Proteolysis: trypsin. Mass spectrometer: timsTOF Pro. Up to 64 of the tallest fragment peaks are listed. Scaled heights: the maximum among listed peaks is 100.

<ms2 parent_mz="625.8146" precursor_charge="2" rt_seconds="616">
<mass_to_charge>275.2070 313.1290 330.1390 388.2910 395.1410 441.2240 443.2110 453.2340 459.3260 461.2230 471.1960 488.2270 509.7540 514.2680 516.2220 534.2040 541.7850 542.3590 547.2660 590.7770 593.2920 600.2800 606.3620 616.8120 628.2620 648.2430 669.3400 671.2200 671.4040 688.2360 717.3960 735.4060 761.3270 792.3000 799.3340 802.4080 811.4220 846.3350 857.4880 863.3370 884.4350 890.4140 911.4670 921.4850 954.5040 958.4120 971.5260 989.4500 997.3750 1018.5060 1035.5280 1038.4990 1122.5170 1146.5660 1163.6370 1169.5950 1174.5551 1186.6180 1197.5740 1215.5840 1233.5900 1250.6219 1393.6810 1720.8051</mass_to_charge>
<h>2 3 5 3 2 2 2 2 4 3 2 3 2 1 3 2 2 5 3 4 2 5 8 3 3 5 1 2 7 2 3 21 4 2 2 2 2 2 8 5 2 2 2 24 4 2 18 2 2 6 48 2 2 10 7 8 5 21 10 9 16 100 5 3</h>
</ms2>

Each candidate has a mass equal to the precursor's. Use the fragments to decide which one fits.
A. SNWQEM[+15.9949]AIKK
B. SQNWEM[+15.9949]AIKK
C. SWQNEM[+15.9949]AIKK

B, peptide SQNWEM[+15.9949]AIKK.

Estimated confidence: 99%
Peak labels: 275.2070 [y2] | 330.1390 [b3] | 388.2910 [y3] | 459.3260 [y4] | 488.2270 [a4] | 509.7540 [y8-NH3(2+)] | 516.2220 [b4] | 534.2040 [internal-WEM[+15.9949]A] | 606.3620 [y5] | 616.8120 [p-H2O(2+)] | 671.4040 [y6-CH4SO] | 717.3960 [y6-H2O] | 735.4060 [y6] | 792.3000 [b6] | 799.3340 [b7-CH4SO] | 857.4880 [y7-CH4SO] | 863.3370 [b7] | 921.4850 [y7] | 958.4120 [b8-H2O] | 971.5260 [y8-CH4SO] | 1018.5060 [y8-NH3] | 1035.5280 [y8] | 1146.5660 [y9-NH3] | 1250.6219 [p]